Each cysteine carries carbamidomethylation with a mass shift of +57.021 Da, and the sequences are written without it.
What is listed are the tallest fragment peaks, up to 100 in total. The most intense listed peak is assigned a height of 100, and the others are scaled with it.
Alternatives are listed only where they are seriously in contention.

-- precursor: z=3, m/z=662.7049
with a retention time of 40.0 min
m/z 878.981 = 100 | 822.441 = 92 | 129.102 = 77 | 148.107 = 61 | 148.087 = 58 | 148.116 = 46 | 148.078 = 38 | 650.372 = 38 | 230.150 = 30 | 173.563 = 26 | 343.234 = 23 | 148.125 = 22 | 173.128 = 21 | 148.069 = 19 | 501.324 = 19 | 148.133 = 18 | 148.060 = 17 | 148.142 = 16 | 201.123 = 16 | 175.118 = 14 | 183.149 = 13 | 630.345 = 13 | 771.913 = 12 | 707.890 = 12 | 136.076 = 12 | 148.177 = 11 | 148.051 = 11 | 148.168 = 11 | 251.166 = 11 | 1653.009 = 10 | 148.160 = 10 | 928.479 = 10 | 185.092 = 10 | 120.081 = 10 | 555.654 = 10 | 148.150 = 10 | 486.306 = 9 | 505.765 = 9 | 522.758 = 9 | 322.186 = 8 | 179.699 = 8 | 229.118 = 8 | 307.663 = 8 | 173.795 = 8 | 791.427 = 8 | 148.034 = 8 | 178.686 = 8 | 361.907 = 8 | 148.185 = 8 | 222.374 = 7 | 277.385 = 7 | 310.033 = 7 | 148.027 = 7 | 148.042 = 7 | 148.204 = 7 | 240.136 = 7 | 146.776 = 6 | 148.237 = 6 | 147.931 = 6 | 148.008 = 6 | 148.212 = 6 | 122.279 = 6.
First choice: TKITQDLEQVITDGLRR
Assignment confidence: 0.90
Formula: C84H148N26O29
Mass error: +1.2 ppm
Cleavages seen: 7 of 16
Precursor neutral mass: 1985.093 Da
Labelled peaks: 175.118 = y1, 230.150 = b2, 251.166 = y4^2+, 343.234 = b3, 501.324 = y4, 650.372 = y11^2+, 707.890 = y12^2+, 771.913 = b14^2+, 822.441 = y14^2+, 878.981 = y15^2+

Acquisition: Proteolytic enzyme: trypsin. The peptides were measured on Orbitrap Fusion.